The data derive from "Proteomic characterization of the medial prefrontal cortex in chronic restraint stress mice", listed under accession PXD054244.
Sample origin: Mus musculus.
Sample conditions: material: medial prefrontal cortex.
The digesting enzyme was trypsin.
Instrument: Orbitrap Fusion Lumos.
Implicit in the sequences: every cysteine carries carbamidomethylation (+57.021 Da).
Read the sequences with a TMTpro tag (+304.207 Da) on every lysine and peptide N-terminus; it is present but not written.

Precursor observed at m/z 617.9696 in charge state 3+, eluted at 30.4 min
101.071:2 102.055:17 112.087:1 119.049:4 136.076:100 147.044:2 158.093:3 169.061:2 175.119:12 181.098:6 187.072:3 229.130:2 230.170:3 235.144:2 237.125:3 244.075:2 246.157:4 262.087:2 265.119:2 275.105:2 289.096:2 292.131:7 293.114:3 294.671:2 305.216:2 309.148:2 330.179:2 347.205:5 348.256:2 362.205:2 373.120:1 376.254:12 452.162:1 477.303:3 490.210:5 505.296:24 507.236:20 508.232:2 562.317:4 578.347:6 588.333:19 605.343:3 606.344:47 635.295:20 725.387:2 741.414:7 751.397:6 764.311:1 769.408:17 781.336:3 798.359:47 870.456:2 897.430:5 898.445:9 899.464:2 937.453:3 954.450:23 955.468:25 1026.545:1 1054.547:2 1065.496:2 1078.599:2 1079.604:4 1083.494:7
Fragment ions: 175.119: y(1) +R, 246.157: y(2) +A, 347.205: y(3) +T, 507.236: y(4) +C, 635.295: y(5) +Q, 798.359: y(6) +Y, 897.430: y(7) +V, 954.450: y(8) +G, 1083.494: y(9) +E, 376.254: b(1) +A, 505.296: b(2) +E, 606.344: b(3) +T, 769.408: b(4) +Y, 898.445: b(5) +E, 955.468: b(6) +G, 1054.547: b(7) +V, 158.093: y(1)-NH3, 229.130: y(2)-NH3, 330.179: y(3)-NH3, 490.210: y(4)-NH3, 309.148: y(5)-H2O(2+), 781.336: y(6)-NH3, 588.333: b(3)-H2O, 751.397: b(4)-H2O, 348.256: a(1), 477.303: a(2), 578.347: a(3), 741.414: a(4), 870.456: a(5), 1026.545: a(7), 169.061: int EG-H2O, 187.072: int EG, 237.125: int TY-CO, 244.075: int CT-H2O, 262.087: int CT, 265.119: int TY, 275.105: int YE-H2O, 289.096: int QC, 292.131: int YQ, 293.114: int YE, 452.162: int YQC, 101.071: imm Q, 102.055: imm E, 112.087: imm R-NH3, 136.076: imm Y, 305.216: intact tag
Best match: AETYEGVYQCTAR (confidence 0.99)
Error: +4.1 ppm
Backbone bonds with an ion: 12 of 12
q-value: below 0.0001
Source protein: Neuronal cell adhesion molecule (Nrcam, Q810U4)
Location: 108-120
Precursor neutral mass: 1850.887 Da